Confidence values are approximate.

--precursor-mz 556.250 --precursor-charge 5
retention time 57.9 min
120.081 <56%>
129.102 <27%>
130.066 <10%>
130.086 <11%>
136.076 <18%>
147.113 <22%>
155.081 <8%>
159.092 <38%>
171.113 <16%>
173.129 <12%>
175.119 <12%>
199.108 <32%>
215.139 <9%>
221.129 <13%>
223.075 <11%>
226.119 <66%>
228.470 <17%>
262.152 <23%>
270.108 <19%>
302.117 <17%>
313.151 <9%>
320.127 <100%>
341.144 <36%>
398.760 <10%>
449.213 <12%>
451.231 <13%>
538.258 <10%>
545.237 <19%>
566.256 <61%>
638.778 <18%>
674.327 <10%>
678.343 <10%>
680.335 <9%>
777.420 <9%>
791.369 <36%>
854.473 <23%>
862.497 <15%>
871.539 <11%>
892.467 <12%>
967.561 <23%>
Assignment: VKHEMDFDAEWLFENHDEKDSR
Probability: 0.60
Neutral mass: 2776.214 Da
Peak labels: 120.08 (imm. F) | 159.09 (imm. W) | 175.12 (y1) | 262.15 (y2) | 638.78 (y10 2+)

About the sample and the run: Sample species: Homo sapiens. Conditions of this sample: strain: HEK-293T; material: nuclear extract; extract: mNeonGreen-Trap immunoprecipitation. The proteins were cleaved with trypsin. Acquisition details: instrument Orbitrap Exploris 480, fragmentation HCD.